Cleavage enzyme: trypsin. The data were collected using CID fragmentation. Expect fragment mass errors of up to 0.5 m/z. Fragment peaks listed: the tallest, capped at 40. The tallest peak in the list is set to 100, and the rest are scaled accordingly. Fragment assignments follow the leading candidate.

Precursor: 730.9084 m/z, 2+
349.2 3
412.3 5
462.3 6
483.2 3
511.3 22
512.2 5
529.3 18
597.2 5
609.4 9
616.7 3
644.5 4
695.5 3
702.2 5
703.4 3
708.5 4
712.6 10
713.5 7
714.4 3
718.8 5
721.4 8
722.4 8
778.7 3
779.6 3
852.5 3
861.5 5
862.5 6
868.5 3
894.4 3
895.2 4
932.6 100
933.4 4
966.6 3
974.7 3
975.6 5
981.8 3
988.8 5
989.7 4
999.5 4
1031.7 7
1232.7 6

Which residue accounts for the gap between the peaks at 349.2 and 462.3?
The match is leucine or isoleucine (L/I): gap 113.1, residue mass 113.1.

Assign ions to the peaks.
y8 932.6, b5-H2O 511.3, b5 529.3, y5 609.4, b7-H2O 721.4, y9 1031.7, y11 1232.7, y4 462.3, b4-H2O 412.3, b9 999.5, b8 852.5, y3 349.2

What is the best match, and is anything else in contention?
EVSNVPILFLSSR (prob. 99%)

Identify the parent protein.
Response regulator protein GraR (graR, A6QEW8), residues 68 to 80.

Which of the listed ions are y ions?
y3, y4, y5, y8, y9 and y11.